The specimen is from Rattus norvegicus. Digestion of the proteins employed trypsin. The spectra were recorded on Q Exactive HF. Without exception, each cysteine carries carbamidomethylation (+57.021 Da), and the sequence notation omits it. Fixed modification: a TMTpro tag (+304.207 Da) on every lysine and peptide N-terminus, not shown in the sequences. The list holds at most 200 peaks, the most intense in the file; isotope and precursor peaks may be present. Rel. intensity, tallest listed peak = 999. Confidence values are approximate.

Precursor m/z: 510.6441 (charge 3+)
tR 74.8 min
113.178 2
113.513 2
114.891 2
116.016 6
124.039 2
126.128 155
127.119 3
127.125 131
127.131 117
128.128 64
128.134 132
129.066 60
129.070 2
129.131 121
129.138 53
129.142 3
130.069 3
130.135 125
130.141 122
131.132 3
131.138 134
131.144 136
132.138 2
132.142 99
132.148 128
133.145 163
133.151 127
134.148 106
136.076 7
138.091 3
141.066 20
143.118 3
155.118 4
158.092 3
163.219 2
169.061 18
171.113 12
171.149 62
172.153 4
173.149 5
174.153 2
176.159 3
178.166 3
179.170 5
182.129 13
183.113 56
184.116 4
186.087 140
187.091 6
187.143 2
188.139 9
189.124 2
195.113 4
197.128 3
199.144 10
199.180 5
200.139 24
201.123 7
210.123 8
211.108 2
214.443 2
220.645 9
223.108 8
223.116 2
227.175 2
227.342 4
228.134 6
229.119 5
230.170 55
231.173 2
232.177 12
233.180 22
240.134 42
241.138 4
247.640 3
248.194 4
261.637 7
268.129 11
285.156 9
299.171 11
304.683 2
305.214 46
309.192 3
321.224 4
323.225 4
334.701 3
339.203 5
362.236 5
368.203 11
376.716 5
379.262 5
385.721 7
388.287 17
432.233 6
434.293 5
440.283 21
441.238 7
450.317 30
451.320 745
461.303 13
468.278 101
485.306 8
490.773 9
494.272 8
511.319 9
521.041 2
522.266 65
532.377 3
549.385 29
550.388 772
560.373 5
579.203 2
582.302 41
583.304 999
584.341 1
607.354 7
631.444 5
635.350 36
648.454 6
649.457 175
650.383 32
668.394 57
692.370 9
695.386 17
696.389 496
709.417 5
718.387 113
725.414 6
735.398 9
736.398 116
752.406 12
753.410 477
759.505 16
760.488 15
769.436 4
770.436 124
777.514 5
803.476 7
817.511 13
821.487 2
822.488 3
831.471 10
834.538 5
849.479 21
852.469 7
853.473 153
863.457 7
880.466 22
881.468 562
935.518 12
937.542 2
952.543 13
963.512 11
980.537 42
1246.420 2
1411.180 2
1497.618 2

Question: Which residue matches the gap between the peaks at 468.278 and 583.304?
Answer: A difference of 115.026 is observed; it matches aspartate (D), residue mass 115.027.

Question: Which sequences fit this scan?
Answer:
* YDLGQVVK: near certain

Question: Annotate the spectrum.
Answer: 126.13 -> reporter | 127.12 -> reporter | 127.13 -> reporter | 127.13 -> reporter | 128.13 -> reporter | 128.13 -> reporter | 129.13 -> reporter | 129.14 -> reporter | 129.14 -> reporter | 130.14 -> reporter | 130.14 -> reporter | 131.13 -> reporter | 131.14 -> reporter | 131.14 -> reporter | 132.14 -> reporter | 132.14 -> reporter | 132.15 -> reporter | 133.15 -> reporter | 133.15 -> reporter | 134.15 -> reporter | 136.08 -> imm(Y) | 143.12 -> internal LG-CO | 158.09 -> internal GQ-CO | 171.11 -> internal LG | 171.15 -> internal VV-CO | 172.15 -> internal VV-CO M+1 | 186.09 -> internal GQ | 187.09 -> internal GQ M+1 | 199.14 -> internal VV | 200.14 -> internal QV-CO | 201.12 -> internal DL-CO | 228.13 -> internal QV | 229.12 -> internal DL | 285.16 -> internal GQV | 299.17 -> internal LGQ | 305.21 -> tag ion | 434.29 -> y1-NH3 | 440.28 -> a1 | 451.32 -> y1 | 468.28 -> b1 | 532.38 -> y2-H2O | 550.39 -> y2 | 583.30 -> b2 | 631.44 -> y3-H2O | 649.46 -> y3 | 668.39 -> a3 | 696.39 -> b3 | 725.41 -> a4 | 735.40 -> b4-H2O | 753.41 -> b4 | 759.51 -> y4-H2O | 760.49 -> y4-NH3 | 777.51 -> y4 | 817.51 -> y5-NH3 | 834.54 -> y5 | 853.47 -> a5 | 863.46 -> b5-H2O | 881.47 -> b5 | 952.54 -> a6 | 963.51 -> b6-NH3 | 980.54 -> b6

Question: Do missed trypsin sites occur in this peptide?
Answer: No missed sites.

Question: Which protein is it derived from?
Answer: CaM kinase-like vesicle-associated protein (Camkv, Q63092), residues 24 to 31; number of other genes with the same peptide: 1.